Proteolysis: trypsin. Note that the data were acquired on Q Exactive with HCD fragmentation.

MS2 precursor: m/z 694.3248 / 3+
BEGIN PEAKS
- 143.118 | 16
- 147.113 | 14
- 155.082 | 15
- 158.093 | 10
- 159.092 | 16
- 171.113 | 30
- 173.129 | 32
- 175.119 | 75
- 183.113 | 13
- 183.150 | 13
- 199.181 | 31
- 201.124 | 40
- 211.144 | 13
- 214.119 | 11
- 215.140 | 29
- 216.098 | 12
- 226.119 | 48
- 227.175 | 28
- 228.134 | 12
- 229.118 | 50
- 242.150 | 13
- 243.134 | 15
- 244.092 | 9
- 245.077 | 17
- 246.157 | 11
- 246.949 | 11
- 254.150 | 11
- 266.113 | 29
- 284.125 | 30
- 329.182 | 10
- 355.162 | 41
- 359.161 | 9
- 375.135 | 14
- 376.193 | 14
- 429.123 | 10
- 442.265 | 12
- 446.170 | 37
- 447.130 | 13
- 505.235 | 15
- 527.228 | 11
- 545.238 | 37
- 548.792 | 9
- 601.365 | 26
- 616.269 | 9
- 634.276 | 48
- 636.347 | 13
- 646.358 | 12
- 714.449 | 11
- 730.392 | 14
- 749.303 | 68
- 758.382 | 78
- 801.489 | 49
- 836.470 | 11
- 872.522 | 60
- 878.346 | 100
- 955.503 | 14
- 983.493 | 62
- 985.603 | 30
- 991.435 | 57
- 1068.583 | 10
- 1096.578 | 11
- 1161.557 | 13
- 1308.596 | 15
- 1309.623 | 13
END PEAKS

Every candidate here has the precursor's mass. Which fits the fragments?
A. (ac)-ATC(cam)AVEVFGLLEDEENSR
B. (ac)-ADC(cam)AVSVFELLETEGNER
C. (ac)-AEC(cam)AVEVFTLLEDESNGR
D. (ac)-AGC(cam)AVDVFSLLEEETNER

Pick A, (ac)-ATC(cam)AVEVFGLLEDEENSR. Looking at matched b and y ions, we get 11 for A, 1 for B, 1 for C and 1 for D.

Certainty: 0.99
Marked peaks: 175.119 is y1, 376.193 is y3, 505.235 is y4, 634.276 is y5, 749.303 is y6, 878.346 is y7, 991.435 is y8, 1308.596 is y11, 375.135 is b3, 446.170 is b4, 545.238 is b5, 158.093 is y1-NH3, 359.161 is y3-NH3, 616.269 is y5-H2O, 527.228 is b5-H2O